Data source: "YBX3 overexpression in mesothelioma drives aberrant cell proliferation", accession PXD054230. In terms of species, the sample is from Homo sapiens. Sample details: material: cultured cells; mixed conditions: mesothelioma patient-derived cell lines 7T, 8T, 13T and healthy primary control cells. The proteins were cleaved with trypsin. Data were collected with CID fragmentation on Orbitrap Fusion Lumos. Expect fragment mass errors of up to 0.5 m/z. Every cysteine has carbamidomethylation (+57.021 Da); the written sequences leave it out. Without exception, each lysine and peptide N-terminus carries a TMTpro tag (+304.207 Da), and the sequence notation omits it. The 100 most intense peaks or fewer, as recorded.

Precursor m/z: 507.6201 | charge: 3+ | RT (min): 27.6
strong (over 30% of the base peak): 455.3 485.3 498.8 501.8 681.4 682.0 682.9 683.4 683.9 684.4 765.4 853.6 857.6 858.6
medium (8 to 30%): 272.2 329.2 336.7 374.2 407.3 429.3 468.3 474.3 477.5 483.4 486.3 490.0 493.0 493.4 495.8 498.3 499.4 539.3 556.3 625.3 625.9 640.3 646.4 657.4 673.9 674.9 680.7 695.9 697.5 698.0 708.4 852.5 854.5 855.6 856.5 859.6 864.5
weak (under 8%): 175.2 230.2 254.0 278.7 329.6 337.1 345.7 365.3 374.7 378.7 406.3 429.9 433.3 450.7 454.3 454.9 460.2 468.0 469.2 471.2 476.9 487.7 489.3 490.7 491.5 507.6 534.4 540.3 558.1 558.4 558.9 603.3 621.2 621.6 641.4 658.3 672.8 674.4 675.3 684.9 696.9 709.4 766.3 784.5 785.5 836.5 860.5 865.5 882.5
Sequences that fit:
1. TAGSSGVTAGRPR (confidence 99%)
Modifications: only the fixed ones
Calculated mass: 1519.8391 Da
Error: -0.4 ppm
Protein: Protein-lysine 6-oxidase (LOX, P28300)
Protein positions: 106-118
Protein's organism: Homo sapiens
Identified fragments: y1 +R = 175.2, y2 +P = 272.2, y4 +GR = 485.3, y5 +A = 556.3, y6 +T = 657.4, y6²⁺ = 329.2, y8²⁺ +GV = 407.3, y12²⁺ = 558.4, b1 +T = 406.3, b2 +A = 477.5, b3 +G = 534.4, b4 +S = 621.2, b5 +S = 708.4, b6 +G = 765.4, b7 +V = 864.5, b8²⁺ +T = 483.4, b11²⁺ +AGR = 625.3, b12²⁺ +P = 673.9, y4-NH3 = 468.3, y5-NH3 = 539.3, b6-H2O²⁺ = 374.2, b8-H2O²⁺ = 474.3, precursor-H2O³⁺ = 501.8, y4-NH3 isotope = 469.2, y5-NH3 isotope = 540.3, y6 isotope = 658.3, b5 isotope = 709.4, b6 isotope = 766.3, b7 isotope = 865.5